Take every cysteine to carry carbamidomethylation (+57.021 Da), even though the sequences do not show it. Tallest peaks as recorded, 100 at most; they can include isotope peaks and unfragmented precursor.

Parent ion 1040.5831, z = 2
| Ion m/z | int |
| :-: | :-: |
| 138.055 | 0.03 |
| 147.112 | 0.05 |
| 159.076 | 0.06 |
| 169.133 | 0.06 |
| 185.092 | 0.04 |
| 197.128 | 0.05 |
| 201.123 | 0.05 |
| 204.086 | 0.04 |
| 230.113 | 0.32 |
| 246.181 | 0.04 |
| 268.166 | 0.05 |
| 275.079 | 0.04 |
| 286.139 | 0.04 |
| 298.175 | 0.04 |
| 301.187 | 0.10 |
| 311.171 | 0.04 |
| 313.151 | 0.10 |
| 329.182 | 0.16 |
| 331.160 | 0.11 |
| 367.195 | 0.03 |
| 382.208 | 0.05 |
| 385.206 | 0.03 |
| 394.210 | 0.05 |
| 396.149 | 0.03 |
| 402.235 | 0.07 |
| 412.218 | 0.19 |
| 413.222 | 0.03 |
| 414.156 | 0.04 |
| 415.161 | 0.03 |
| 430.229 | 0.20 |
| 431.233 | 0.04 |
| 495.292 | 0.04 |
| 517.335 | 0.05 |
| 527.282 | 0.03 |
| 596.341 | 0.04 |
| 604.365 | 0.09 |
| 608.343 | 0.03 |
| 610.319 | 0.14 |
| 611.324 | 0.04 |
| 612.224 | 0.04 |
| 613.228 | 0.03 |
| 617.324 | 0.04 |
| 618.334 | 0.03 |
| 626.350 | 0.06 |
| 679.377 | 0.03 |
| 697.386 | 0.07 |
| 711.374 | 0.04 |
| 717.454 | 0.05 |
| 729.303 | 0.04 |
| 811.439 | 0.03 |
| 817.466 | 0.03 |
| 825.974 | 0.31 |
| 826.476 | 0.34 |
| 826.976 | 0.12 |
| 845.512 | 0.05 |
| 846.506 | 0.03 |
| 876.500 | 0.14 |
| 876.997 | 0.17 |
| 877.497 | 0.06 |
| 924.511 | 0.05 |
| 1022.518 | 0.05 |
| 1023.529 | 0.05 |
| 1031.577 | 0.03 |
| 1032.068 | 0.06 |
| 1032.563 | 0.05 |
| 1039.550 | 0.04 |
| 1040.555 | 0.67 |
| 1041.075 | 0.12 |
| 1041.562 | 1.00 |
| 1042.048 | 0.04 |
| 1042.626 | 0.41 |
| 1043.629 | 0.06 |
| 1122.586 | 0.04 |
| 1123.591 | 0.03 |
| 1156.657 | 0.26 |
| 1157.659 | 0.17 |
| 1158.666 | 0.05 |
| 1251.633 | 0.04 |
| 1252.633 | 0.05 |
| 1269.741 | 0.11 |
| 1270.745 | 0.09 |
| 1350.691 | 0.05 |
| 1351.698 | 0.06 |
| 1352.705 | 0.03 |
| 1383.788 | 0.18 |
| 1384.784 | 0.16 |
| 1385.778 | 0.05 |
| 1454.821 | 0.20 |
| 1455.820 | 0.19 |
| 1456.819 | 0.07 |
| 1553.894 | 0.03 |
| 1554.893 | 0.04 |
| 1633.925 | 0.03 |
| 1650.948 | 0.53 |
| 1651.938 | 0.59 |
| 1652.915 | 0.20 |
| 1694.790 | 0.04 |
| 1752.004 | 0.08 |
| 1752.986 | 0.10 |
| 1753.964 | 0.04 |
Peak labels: 147.11 = y1 +K | 246.18 = y2 +V | 517.34 = y5 +GTI | 604.37 = y6 +S | 717.45 = y7 +L | 845.51 = y8 +Q | 1156.66 = y11 +DPV | 1269.74 = y12 +L | 1383.79 = y13 +N | 1454.82 = y14 +A | 1553.89 = y15 +V | 1650.95 = y16 +P | 825.97 = y16++ | 1752.00 = y17 +T | 876.50 = y17++ | 159.08 = b2 +TG | 230.11 = b3 +A | 329.18 = b4 +V | 430.23 = b5 +T | 527.28 = b6 +P | 626.35 = b7 +V | 697.39 = b8 +A | 811.44 = b9 +N | 924.51 = b10 +L | 1633.93 = y16-NH3 | 817.47 = y16-NH3++ | 311.17 = b4-H2O | 412.22 = b5-H2O | 608.34 = b7-H2O | 679.38 = b8-H2O | 1022.52 = b11-NH3 | 301.19 = a4 | 402.24 = a5 | 1031.58 = parent-H2O++ | 1032.07 = parent-NH3++ | 169.13 = int PV-CO | 197.13 = int PV | 201.12 = int VT | 268.17 = int PVA | 298.18 = int VTP | 382.21 = int PVAN | 495.29 = int PVANL | 610.32 = int PVANLD | 413.22 = b5-H2O isotope | 431.23 = b5 isotope | 611.32 = int PVANLD isotope | 826.48 = y16++ isotope | 826.98 = y16++ 2nd isotope | 877.00 = y17++ isotope | 877.50 = y17++ 2nd isotope | 1023.53 = b11-NH3 isotope | 1032.56 = parent-NH3++ isotope | 1157.66 = y11 isotope | 1158.67 = y11 2nd isotope | 1270.75 = y12 isotope | 1384.78 = y13 isotope | 1385.78 = y13 2nd isotope | 1455.82 = y14 isotope | 1456.82 = y14 2nd isotope | 1554.89 = y15 isotope | 1651.94 = y16 isotope
Peptide call: TGAVTPVANLDPVQLSGTIVK
P(correct): 99%
Elemental formula: C92H158N24O30 | Theoretical neutral mass: 2079.1576 Da | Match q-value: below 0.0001 | Taxon: Bacteroides intestinalis | Precursor neutral mass: 2079.152 Da

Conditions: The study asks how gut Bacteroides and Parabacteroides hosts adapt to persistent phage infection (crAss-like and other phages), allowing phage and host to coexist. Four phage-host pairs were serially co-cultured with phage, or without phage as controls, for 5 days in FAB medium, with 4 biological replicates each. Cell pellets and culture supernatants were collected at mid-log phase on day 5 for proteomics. For digestion, trypsin was used. Mass spectrometer Orbitrap Exploris 480, fragmentation HCD.